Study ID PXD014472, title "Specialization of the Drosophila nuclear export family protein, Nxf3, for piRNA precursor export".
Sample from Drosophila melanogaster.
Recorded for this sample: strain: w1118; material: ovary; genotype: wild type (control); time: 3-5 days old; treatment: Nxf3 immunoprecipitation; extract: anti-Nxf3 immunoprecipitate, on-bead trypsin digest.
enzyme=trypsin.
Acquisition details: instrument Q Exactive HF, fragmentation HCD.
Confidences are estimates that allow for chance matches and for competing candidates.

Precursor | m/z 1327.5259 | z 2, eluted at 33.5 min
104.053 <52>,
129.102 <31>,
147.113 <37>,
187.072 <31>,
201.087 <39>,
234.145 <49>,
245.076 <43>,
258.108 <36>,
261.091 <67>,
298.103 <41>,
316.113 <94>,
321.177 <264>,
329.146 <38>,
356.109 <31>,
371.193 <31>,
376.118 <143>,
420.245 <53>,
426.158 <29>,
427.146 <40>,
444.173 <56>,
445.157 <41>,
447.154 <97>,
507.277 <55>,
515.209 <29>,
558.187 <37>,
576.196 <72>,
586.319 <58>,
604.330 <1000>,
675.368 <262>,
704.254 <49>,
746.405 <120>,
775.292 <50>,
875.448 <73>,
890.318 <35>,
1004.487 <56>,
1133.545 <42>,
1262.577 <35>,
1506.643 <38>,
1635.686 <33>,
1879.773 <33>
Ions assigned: y1 147.11; y2 234.15; y3 321.18; y4 420.25; y5 507.28; y6 604.33; y7 675.37; y8 746.41; y9 875.45; y10 1004.49; y12 1262.58; y14 1506.64; y15 1635.69; b2 261.09; b3 376.12; b4 447.15; b5 576.20; b6 704.25; b7 775.29; b8 890.32; y1-H2O 129.10; y6-H2O 586.32; b5-H2O 558.19; int. DA 187.07; int. AE 201.09; int. ED 245.08; int. EQ 258.11; int. EDA-H2O 298.10; int. EDA 316.11; int. AEQ 329.15; int. PSVS 371.19; int. DAEQ 444.17; int. EDAE 445.16; M immonium 104.05
Best candidate: MEDAEQADEEDEEEEEAAPSVSSK
Match probability: 99%
Modifications: none; Formula: C104H160N26O53S; Calculated mass: 2653.0345 Da; Source protein: DNA topoisomerase 2 (Top2, P15348); Protein's organism: Drosophila melanogaster